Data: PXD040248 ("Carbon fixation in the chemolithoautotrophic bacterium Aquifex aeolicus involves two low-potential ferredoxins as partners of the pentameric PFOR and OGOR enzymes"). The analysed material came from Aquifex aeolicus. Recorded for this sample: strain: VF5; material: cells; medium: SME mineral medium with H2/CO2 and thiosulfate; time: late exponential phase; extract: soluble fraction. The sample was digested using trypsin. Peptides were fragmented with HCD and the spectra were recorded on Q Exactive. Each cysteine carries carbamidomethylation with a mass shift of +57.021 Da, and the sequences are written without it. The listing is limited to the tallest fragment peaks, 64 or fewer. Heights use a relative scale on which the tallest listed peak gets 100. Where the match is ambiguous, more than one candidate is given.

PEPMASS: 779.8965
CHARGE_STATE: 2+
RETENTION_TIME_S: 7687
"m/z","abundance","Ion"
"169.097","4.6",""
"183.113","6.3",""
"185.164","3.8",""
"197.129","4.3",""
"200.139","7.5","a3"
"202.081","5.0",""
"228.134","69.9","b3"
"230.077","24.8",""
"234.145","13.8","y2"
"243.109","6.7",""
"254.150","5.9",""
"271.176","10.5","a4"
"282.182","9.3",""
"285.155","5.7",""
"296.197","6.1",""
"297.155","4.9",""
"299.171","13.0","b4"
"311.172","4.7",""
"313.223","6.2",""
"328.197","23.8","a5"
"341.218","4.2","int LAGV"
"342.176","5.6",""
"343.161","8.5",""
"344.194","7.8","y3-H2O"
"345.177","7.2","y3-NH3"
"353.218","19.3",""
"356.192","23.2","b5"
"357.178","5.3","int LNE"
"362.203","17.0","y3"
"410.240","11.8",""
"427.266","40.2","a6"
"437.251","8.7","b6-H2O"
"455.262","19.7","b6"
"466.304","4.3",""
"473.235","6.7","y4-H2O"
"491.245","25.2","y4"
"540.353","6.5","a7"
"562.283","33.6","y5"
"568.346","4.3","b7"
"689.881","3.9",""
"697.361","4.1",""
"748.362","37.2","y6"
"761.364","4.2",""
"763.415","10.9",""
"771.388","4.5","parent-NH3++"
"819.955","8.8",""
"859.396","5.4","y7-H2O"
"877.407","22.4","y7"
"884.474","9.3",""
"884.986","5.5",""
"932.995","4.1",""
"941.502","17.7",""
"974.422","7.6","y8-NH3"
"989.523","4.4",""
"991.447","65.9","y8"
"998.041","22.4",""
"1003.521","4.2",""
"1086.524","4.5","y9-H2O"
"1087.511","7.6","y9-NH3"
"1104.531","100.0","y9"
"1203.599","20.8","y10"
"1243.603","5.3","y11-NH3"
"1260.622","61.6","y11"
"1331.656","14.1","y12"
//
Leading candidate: GGLAGVLNEWAEQSK [firm, 99%]
Chemical formula: C68H107N19O23
Calculated monoisotopic mass: 1557.7787 Da
Mass error: -0.2 ppm
Matched intensity: 74%
Backbone bonds with an ion: 11 of 14
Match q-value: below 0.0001
Protein: Hydrogenase expression/formation protein (hypE, O67132)
Position in protein: 219-233
Observed mass: 1557.778 Da
Residues whose order the peaks leave open: G1-L3, S14-K15